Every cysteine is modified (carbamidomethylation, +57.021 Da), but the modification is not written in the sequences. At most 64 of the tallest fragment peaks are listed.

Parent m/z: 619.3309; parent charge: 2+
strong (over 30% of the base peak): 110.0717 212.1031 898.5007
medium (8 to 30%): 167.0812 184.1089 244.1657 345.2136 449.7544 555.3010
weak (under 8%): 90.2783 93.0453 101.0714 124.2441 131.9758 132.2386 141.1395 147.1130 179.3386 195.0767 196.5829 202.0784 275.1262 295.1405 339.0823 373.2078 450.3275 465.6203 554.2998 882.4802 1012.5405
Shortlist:
- GAPNPNTQITPK: confident, 99%
Elemental formula: C53H88N16O18
Theoretical neutral mass: 1236.6463 Da
Share of listed intensity explained: 71%
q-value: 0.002
Neutral mass: 1236.647 Da
Residues the ladder does not order: G1-A2, P5-I9
Fragment assignments: [(101.0714, "a2"), (147.1130, "y1"), (184.1089, "internal-PN-CO"), (212.1031, "internal-PN"), (244.1657, "y2"), (345.2136, "y3"), (449.7544, "y8^2"), (555.3010, "y10^2"), (898.5007, "y8"), (1012.5405, "y9")]

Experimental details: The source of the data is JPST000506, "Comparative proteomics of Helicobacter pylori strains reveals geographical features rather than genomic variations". Experimental condition: organism: Helicobacter pylori. Digested with trypsin.